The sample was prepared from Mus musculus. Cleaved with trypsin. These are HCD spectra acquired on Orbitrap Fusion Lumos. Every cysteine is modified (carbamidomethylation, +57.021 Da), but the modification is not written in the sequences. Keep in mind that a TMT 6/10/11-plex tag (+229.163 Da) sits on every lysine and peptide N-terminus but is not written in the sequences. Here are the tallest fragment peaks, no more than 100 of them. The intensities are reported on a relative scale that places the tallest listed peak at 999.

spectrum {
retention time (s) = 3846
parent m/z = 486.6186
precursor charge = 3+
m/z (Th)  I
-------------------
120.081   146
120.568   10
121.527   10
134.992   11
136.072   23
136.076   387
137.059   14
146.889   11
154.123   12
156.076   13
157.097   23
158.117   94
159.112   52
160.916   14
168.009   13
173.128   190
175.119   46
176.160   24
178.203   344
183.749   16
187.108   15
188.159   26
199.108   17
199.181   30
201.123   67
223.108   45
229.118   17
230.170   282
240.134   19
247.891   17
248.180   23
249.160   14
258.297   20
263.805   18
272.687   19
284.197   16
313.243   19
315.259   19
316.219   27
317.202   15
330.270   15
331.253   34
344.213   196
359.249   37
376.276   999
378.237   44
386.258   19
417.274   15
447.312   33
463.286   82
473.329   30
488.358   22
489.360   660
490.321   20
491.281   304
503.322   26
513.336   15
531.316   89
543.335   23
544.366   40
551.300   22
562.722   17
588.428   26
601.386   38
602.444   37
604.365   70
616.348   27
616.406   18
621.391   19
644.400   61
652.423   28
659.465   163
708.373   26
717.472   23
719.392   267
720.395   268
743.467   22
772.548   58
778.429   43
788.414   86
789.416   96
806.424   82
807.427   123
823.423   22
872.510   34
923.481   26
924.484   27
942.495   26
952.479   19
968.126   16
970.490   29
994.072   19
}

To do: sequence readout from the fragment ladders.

Precursor (3+) at m/z 486.6186: neutral mass 1456.834 Da.

y ions, from the C-terminus, starting at water plus a proton (19.018):
y1 376.276: +357.258 = K(+229.16)
y2 489.360: +113.084 = L/I
y3 652.423: +163.063 = Y
What is left from the last y ion to MH+: 805.42 = a gap that this step does not resolve

b series, N-terminal residue first, counted from a proton (1.007):
b1 344.213: +343.206 = N with the terminal +229.16
b2 491.281: +147.068 = F
b3 604.365: +113.084 = L/I
b4 719.392: +115.027 = D
b5 806.424: +87.032 = S
Going from the last b ion to the whole peptide (MH+ minus water): 633.41 = a gap that this step does not resolve

Answer: the peptide is NFLDSYIK, with calculated mass 1456.833 Da. Telling L from I takes more than these masses.

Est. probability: 99%
Fragment matches: 120.08 = imm F, 136.08 = imm Y, 201.12 = internal-LD-28, 229.12 = internal-LD, 230.17 = whole tag, 316.22 = a1, 344.21 = b1, 359.25 = y1-17, 376.28 = y1, 463.29 = a2, 489.36 = y2, 491.28 = b2, 604.37 = b3, 652.42 = y3, 719.39 = b4, 778.43 = a5, 788.41 = b5-18, 806.42 = b5